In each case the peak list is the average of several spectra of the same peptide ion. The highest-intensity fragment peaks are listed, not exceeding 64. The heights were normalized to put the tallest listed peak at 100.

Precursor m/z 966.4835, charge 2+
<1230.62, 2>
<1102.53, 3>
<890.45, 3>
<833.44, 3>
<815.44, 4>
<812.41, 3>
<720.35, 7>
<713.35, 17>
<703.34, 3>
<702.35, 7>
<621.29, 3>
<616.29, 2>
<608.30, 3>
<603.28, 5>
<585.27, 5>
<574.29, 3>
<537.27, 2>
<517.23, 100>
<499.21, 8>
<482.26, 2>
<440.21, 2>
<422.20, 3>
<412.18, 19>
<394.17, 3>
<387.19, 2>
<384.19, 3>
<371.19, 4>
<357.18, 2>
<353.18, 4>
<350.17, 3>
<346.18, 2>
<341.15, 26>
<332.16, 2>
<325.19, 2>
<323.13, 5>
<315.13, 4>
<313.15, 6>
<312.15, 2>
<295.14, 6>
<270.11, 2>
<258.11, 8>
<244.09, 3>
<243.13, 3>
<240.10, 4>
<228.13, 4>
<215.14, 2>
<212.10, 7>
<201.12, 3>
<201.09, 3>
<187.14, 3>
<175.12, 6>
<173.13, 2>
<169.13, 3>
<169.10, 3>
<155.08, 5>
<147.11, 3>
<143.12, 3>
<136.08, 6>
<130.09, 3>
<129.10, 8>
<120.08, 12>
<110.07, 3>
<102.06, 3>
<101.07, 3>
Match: EQLSYVIGTEVPVPGGEAS - 99%
Monoisotopic mass: 1930.9524 Da | Intensity explained: 71% | From protein: D-tagatose-1,6-bisphosphate aldolase subunit GatZ (gatZ, P0C8J8) | Species: Escherichia coli
Ions assigned:
y(6)	517.23
int(PGGE)	341.15
int(PGGEA)	412.18
y(8)	713.35
y(6)-H2O	499.21
b(2)	258.11
b(6)	720.35
int(PGG)	212.10
b(6)-H2O	702.35
imm. Y	136.08
b(5)-H2O	603.28
int(PG)	155.08
b(3)-H2O	353.18
int(GGEA)	315.13
b(3)	371.19
b(2)-H2O	240.10
y(9)	812.41
b(7)	833.44
int(SYV)	350.17
int(LS)	201.12
imm. Q	101.07
b(10)-H2O	1102.53
int(GGE)	244.09
int(EA)	201.09
b(6)-NH3	703.34
b(8)	890.45
a(1)	102.06
b(5)	621.29
int(LS-CO)	173.13
int(PVPGGE)	537.27
b(4)-H2O	440.21
int(GTEV)	387.19
int(SYV-H2O)	332.16
y(7)	616.29

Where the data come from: The sample was prepared from Escherichia coli. Ion dissociation was performed by HCD.